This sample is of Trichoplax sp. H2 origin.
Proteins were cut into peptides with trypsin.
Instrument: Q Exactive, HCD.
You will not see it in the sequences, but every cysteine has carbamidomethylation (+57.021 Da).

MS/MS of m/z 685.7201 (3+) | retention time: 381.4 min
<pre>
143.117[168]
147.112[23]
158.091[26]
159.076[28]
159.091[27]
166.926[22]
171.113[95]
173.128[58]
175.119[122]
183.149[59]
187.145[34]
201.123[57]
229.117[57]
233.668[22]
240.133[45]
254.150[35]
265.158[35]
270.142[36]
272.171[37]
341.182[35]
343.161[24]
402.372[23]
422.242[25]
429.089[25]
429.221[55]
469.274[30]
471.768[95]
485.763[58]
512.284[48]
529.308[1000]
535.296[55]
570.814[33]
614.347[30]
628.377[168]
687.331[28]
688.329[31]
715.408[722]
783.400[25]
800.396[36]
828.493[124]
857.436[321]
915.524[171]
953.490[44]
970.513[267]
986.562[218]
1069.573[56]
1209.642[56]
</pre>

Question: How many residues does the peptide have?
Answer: It contains 20 residues.

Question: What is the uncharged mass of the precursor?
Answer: A neutral mass of 2054.138 Da follows from (m/z − 1.00728) × 3.

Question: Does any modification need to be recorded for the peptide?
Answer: No modification to report.

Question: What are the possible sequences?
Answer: AVDKTLNDLVASISVPISGR
Confidence: 99%

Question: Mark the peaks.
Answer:
y1+	175.119
y5+	529.308
y5++	265.158
y7+	715.408
y8+	828.493
y9+	915.524
y10+	986.562
b2+	171.113
b8+	857.436
b8++	429.221
b9+	970.513
b9++	485.763
b10++	535.296
b11++	570.814
y1-NH3+	158.091
y5-NH3+	512.284
b9-NH3+	953.490
b12-H2O+	1209.642
a2+	143.117
int(AS)	159.076
int(SI-CO)	173.128
int(SI)	201.123
int(DL)	229.117
int(LND)	343.161

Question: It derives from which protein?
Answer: JmjC domain-containing protein (TRIADDRAFT_63974, B3RX21, Trichoplax adhaerens), residues 370 to 389.

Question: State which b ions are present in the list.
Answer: b2, b8, b9, b10 and b11.

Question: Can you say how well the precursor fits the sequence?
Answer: A theoretical m/z of 685.7197 puts the error at +0.6 ppm.

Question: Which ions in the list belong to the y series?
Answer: y1, y5, y7, y8, y9 and y10.